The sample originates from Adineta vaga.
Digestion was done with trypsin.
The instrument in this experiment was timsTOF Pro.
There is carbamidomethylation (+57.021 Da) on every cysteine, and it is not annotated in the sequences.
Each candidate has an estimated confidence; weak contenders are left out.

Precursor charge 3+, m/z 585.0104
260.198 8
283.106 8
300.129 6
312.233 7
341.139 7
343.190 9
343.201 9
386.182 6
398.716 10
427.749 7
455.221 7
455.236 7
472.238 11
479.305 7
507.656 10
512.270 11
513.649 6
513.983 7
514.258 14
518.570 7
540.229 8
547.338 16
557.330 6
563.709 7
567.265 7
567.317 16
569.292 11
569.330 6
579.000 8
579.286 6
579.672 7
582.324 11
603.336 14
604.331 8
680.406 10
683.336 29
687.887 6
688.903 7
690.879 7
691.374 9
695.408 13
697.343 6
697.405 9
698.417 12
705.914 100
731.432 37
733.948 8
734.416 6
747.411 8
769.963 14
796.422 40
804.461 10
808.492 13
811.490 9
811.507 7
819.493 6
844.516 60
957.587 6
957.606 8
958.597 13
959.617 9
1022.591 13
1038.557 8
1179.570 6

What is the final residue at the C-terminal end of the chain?
Lysine [K].

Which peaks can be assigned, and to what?
260.198 = y2; 603.336 = y5; 731.432 = y6; 844.516 = y7; 957.606 = y8; 479.305 = y8²⁺; 705.914 = y12²⁺; 769.963 = y13²⁺; 819.493 = y14²⁺; 343.201 = b3; 569.292 = b5; 683.336 = b6; 796.422 = b7; 398.716 = b7²⁺; 1022.591 = b9; 690.879 = b12²⁺; 747.411 = b13²⁺; 697.405 = y12-NH3²⁺; 579.000 = precursor-H2O³⁺; 472.238 = IKDD internal; 567.317 = PENIL internal; 691.374 = b12²⁺ iso1

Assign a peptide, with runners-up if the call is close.
1. DVKPENILIKDDILK - secure